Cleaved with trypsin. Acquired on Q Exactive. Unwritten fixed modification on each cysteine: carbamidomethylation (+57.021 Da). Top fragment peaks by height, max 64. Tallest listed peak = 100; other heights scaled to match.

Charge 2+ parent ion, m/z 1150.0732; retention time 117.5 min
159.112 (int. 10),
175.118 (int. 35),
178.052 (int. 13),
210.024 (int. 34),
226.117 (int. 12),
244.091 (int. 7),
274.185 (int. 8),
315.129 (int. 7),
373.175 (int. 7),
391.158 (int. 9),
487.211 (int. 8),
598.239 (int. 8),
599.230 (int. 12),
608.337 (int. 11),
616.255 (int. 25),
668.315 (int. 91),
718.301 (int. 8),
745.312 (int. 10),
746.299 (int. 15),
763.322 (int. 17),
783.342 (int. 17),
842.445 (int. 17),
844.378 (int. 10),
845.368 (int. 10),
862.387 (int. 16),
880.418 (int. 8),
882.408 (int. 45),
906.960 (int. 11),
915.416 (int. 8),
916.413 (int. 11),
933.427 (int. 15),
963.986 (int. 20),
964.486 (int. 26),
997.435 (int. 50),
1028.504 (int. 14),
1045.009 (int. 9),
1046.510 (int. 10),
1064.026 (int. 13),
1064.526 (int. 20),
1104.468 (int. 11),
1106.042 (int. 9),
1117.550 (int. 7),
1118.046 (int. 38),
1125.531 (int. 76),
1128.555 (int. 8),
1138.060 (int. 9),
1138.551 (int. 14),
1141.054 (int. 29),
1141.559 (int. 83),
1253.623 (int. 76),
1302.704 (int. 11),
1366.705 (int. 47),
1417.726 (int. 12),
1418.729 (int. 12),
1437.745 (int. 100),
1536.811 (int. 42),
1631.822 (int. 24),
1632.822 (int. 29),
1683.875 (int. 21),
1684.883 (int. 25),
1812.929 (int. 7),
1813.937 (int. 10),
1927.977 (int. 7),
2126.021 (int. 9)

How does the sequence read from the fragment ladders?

The precursor's neutral mass is 2298.132 Da, given m/z 1150.0732 and charge 2+.

The y series goes from the C-terminus, and its starting value is water plus a proton (19.018):
y1 175.118: +156.100 = R
y2 274.185: +99.067 = V
y ion 668.315: +394.130 = a gap (residues unknown)
y ion 783.342: +115.027 = D
y ion 882.408: +99.066 = V
y ion 997.435: +115.027 = D
y ion 1125.531: +128.096 = K
y ion 1253.623: +128.092 = K
y ion 1366.705: +113.082 = L/I
y ion 1437.745: +71.040 = A
y ion 1536.811: +99.066 = V
y ion 1683.875: +147.064 = F
y ion 1812.929: +129.054 = E
MH+ exceeds the last y ion by 486.21, corresponding to a gap (residues unknown)

For the b series, read from the N-terminus and start from a proton (1.007):
b ion 487.211: +486.204 = a gap (residues unknown)
b ion 616.255: +129.044 = E
b ion 763.322: +147.067 = F
b ion 862.387: +99.065 = V
b ion 933.427: +71.040 = A
b ion 1046.510: +113.083 = L/I
b ion 1302.704: +256.194 = tentatively K + K
b ion 1417.726: +115.022 = D
b ion 1631.822: +214.096 = possibly D + V (order not shown)

Sequence with mass gaps: [486.204]EFVALKKDVD[394.130]VR. Each L may be isoleucine.

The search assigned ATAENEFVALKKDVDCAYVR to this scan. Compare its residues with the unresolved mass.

486.204: ATAEN, 486.207 by calculation
394.130: C[+57.0215]AY, 394.131 by calculation
Peptide mass: 2298.131 Da (calculated).

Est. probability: 99%
Fragment assignments: [(175.118, "y1+"), (226.117, "b3-H2O+"), (244.091, "internal-EN"), (274.185, "y2+"), (315.129, "internal-AEN"), (391.158, "internal-NEF"), (487.211, "b5+"), (598.239, "b6-H2O+"), (599.230, "b6-NH3+"), (616.255, "b6+"), (668.315, "y5+"), (745.312, "b7-H2O+"), (746.299, "b7-NH3+"), (763.322, "b7+"), (783.342, "y6+"), (842.445, "y14++"), (844.378, "b8-H2O+"), (845.368, "b8-NH3+"), (862.387, "b8+"), (882.408, "y7+"), (906.960, "y15++"), (915.416, "b9-H2O+"), (933.427, "b9+"), (963.986, "y16++"), (964.486, "y16++ isotope"), (997.435, "y8+"), (1028.504, "y17++"), (1046.510, "b10+"), (1064.026, "y18++"), (1064.526, "y18++ isotope"), (1106.042, "y19-NH3++"), (1125.531, "y9+"), (1141.054, "precursor-H2O++"), (1141.559, "precursor-NH3++"), (1253.623, "y10+"), (1302.704, "b12+"), (1366.705, "y11+"), (1417.726, "b13+"), (1418.729, "b13+ isotope"), (1437.745, "y12+"), (1536.811, "y13+"), (1631.822, "b15+"), (1632.822, "b15+ isotope"), (1683.875, "y14+"), (1684.883, "y14+ isotope"), (1812.929, "y15+"), (1813.937, "y15+ isotope")]